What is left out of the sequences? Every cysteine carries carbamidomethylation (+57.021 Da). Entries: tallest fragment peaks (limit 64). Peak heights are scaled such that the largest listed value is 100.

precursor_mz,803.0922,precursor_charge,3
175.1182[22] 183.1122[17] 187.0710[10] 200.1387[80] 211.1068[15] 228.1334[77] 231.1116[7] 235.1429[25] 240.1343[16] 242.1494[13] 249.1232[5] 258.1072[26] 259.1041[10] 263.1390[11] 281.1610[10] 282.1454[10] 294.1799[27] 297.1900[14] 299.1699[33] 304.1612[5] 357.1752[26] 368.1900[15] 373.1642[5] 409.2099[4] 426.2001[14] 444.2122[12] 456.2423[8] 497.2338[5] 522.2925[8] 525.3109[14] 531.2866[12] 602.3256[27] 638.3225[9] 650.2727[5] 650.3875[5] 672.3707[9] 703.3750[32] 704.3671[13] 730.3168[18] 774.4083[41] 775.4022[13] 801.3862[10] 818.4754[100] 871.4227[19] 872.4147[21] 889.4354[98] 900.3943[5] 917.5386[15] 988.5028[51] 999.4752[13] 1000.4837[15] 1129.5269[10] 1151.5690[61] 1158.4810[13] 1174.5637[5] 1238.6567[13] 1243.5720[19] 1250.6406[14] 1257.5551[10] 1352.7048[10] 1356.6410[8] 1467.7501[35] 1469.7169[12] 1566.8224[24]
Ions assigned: y2 (294.1799) | y3 (409.2099) | y4 (522.2925) | y5 (650.3875) | y7 (818.4754) | y8 (917.5386) | y11 (1238.6567) | y12 (1352.7048) | y13 (1467.7501) | y14 (1566.8224) | b2 (228.1334) | b3 (299.1699) | y14-NH3++ (775.4022) | b2-NH3 (211.1068) | b3-H2O (281.1610) | b3-NH3 (282.1454) | b4-H2O (368.1900) | b12-H2O (1151.5690) | a2 (200.1387) | int DA (187.0710) | int AAV (242.1494) | int DAA (258.1072) | int PAK (297.1900) | int VDAA (357.1752) | int PAKIDF (672.3707)
Leading candidate: NLASVDAAVVN(+0.98)NSYAVPAKIDFK, probability 70%; NLASVDAAVVNN(+0.98)SYAVPAKIDFK, probability 15%; NLASVDAAVVNNSYAVPAKIDFK picked at isotope +1, probability 10%
Measured neutral mass: 2406.255 Da

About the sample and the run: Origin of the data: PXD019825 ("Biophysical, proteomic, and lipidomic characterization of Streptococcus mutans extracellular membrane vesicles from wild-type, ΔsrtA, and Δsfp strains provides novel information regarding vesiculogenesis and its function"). Source species: Streptococcus mutans serotype C. Sample details: material: cytoplasmic membrane; medium: Terleckyj defined medium; genotype: srtA deletion. Peptides were generated by digestion with trypsin. The mass spectrometer was Q Exactive HF.